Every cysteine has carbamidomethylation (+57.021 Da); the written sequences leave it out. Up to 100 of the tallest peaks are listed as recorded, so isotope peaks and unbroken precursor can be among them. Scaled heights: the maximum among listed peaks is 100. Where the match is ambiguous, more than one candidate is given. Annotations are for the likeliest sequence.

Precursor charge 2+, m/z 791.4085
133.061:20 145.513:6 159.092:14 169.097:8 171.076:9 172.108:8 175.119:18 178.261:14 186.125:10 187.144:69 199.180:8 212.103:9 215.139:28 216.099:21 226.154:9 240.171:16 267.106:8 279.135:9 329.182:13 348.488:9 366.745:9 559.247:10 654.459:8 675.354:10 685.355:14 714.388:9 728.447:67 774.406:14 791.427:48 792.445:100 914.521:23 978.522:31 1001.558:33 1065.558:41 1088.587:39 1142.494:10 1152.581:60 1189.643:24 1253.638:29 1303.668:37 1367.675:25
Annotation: 175.119 = y1, 978.522 = y7, 1065.558 = y8, 1152.581 = y9, 1253.638 = y10, 1367.675 = y11, 215.139 = b2, 329.182 = b3, 728.447 = y6-CH4SO, 914.521 = y7-CH4SO, 1001.558 = y8-CH4SO, 1088.587 = y9-CH4SO, 1189.643 = y10-CH4SO, 187.144 = a2, 216.099 = NT internal, 159.092 = imm(W)
Peptide matches:
1. TLNTSSWPM(ox)FLLR	80%
2. TLNTSSW(ox)PMFLLR	15%
3. TLNTSSWP(ox)MFLLR	5%
The site of the modification is ambiguous.
Protein's organism: Mus musculus; Observed mass: 1580.802 Da

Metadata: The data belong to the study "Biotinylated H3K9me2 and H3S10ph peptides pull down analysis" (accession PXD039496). The sample originates from Mus musculus. Recorded for this sample: strain: EGFP-SSC cell line; material: spermatogonial stem cell lysate; treatment: H3S10ph peptide bait; time: 48 h differentiation co-culture; extract: biotin-streptavidin peptide pull-down, on-bead digest. Protease: trypsin. The instrument in this experiment was Orbitrap Fusion Lumos. The peak lists were processed by MaxQuant, which moves fragments of known charge to their 1+ m/z.